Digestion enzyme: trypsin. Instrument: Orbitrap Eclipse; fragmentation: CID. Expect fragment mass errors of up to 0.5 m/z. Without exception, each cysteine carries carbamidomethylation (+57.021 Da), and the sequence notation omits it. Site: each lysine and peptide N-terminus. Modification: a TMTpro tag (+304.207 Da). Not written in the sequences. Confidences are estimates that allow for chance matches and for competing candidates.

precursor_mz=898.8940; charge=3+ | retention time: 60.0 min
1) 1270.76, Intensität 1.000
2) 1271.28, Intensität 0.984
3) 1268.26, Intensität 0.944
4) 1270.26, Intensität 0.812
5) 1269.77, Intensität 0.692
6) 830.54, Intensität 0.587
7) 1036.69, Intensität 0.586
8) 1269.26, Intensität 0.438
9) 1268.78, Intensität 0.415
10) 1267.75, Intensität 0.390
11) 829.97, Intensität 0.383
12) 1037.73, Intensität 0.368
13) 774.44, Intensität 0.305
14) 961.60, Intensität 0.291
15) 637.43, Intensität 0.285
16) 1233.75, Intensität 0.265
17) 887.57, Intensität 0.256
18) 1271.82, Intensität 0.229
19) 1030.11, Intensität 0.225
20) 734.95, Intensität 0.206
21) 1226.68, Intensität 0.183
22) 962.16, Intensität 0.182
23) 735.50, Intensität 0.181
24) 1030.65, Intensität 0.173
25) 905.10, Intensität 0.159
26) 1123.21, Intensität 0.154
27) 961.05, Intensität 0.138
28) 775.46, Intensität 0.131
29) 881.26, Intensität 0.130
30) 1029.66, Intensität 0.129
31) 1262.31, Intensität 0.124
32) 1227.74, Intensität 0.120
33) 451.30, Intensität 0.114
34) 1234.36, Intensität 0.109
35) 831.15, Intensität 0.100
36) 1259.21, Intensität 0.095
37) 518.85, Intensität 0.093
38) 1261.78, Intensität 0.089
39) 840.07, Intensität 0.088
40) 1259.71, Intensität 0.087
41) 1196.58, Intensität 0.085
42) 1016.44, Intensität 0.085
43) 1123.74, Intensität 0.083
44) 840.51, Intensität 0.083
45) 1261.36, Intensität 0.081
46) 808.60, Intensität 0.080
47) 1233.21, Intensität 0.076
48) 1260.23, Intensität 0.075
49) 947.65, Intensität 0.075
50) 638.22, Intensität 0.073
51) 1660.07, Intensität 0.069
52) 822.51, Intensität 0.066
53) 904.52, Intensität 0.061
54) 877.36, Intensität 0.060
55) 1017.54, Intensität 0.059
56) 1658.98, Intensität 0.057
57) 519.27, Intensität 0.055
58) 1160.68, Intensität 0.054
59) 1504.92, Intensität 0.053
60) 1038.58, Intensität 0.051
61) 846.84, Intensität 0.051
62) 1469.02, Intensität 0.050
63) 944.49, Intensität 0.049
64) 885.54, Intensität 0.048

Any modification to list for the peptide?
Negative.

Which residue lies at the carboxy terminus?
Lysine, symbol K.

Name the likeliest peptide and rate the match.
AKLDKPLEIHGEK
Estimated probability: 0.99

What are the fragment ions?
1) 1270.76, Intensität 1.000 [?]
2) 1271.28, Intensität 0.984 [?]
3) 1268.26, Intensität 0.944 [?]
4) 1270.26, Intensität 0.812 [?]
5) 1269.77, Intensität 0.692 [?]
6) 830.54, Intensität 0.587 [?]
7) 1036.69, Intensität 0.586 [b4]
8) 1269.26, Intensität 0.438 [?]
9) 1268.78, Intensität 0.415 [?]
10) 1267.75, Intensität 0.390 [?]
11) 829.97, Intensität 0.383 [y9(2+)]
12) 1037.73, Intensität 0.368 [b4 isotope]
13) 774.44, Intensität 0.305 [y4]
14) 961.60, Intensität 0.291 [b9(2+)]
15) 637.43, Intensität 0.285 [y3]
16) 1233.75, Intensität 0.265 [?]
17) 887.57, Intensität 0.256 [y5]
18) 1271.82, Intensität 0.229 [?]
19) 1030.11, Intensität 0.225 [b10(2+)]
20) 734.95, Intensität 0.206 [b5(2+)]
21) 1226.68, Intensität 0.183 [y8]
22) 962.16, Intensität 0.182 [?]
23) 735.50, Intensität 0.181 [?]
24) 1030.65, Intensität 0.173 [?]
25) 905.10, Intensität 0.159 [?]
26) 1123.21, Intensität 0.154 [?]
27) 961.05, Intensität 0.138 [?]
28) 775.46, Intensität 0.131 [y4 isotope]
29) 881.26, Intensität 0.130 [?]
30) 1029.66, Intensität 0.129 [?]
31) 1262.31, Intensität 0.124 [?]
32) 1227.74, Intensität 0.120 [y8 isotope]
33) 451.30, Intensität 0.114 [y1]
34) 1234.36, Intensität 0.109 [?]
35) 831.15, Intensität 0.100 [?]
36) 1259.21, Intensität 0.095 [?]
37) 518.85, Intensität 0.093 [b4(2+)]
38) 1261.78, Intensität 0.089 [?]
39) 840.07, Intensität 0.088 [b7(2+)]
40) 1259.71, Intensität 0.087 [?]
41) 1196.58, Intensität 0.085 [?]
42) 1016.44, Intensität 0.085 [y6]
43) 1123.74, Intensität 0.083 [?]
44) 840.51, Intensität 0.083 [?]
45) 1261.36, Intensität 0.081 [?]
46) 808.60, Intensität 0.080 [b2]
47) 1233.21, Intensität 0.076 [?]
48) 1260.23, Intensität 0.075 [?]
49) 947.65, Intensität 0.075 [?]
50) 638.22, Intensität 0.073 [?]
51) 1660.07, Intensität 0.069 [y9 isotope]
52) 822.51, Intensität 0.066 [?]
53) 904.52, Intensität 0.061 [?]
54) 877.36, Intensität 0.060 [?]
55) 1017.54, Intensität 0.059 [y6 isotope]
56) 1658.98, Intensität 0.057 [y9]
57) 519.27, Intensität 0.055 [?]
58) 1160.68, Intensität 0.054 [y12(2+)]
59) 1504.92, Intensität 0.053 [?]
60) 1038.58, Intensität 0.051 [?]
61) 846.84, Intensität 0.051 [?]
62) 1469.02, Intensität 0.050 [b5]
63) 944.49, Intensität 0.049 [y11(2+)]
64) 885.54, Intensität 0.048 [?]

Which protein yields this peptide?
Conserved membrane protein in copper uptake, YcnI (KY5_3980, A0A291QBQ3), residues 89 to 101.

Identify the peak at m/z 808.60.
Identity of m/z 808.60: b2 - the first 2 residues (AK), charge 1+.

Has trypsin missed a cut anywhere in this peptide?
Cleavage was missed after K2, for a total of 1.

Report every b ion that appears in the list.
b2, b4, b5, b7, b9 and b10.